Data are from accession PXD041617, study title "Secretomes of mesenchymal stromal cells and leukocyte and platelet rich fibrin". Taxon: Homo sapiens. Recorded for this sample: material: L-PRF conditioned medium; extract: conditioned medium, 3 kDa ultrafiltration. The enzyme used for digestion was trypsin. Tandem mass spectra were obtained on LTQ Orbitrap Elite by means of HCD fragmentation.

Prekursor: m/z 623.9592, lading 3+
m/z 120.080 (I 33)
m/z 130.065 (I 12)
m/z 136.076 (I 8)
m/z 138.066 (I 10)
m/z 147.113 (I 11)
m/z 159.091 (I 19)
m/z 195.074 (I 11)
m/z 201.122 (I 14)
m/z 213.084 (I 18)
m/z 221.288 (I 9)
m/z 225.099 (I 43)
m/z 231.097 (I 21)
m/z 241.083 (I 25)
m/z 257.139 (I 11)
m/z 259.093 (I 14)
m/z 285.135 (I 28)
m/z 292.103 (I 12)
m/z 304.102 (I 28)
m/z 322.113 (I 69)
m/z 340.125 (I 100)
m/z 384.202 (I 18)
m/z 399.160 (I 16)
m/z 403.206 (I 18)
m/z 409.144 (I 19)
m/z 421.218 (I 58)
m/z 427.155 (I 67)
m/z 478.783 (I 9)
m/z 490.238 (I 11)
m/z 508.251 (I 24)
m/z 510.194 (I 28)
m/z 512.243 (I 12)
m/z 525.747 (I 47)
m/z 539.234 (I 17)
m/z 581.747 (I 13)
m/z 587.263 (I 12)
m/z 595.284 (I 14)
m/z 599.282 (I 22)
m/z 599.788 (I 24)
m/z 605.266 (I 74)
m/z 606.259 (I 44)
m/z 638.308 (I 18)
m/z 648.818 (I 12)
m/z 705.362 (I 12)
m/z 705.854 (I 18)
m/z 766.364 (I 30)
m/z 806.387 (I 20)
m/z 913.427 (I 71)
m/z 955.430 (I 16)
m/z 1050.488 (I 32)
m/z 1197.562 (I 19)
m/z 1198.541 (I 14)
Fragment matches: 120.080 [imm. F], 231.097 [a(2)], 241.083 [b(2)-H2O], 259.093 [b(2)], 384.202 [internal-VFH], 525.747 [y(8)++], 539.234 [y(4)], 599.282 [y(9)++], 599.788 [y(9)++ 13C], 638.308 [y(5)], 648.818 [y(10)++], 705.362 [y(11)++], 766.364 [y(6)], 806.387 [y(13)++], 913.427 [y(7)], 1050.488 [y(8)], 1197.562 [y(9)]
Top hit: EESDIVFHFQVC[Carbamidomethyl]FGR (prob. 99%)
Elemental formula: C84H120N22O25S | Theoretical neutral mass: 1868.8516 Da | Precursor mass error: +2.2 ppm | Share of listed intensity explained: 33% | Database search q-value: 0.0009 | Organism: Homo sapiens | Stretches of unproven order: S3-D4, C12-R15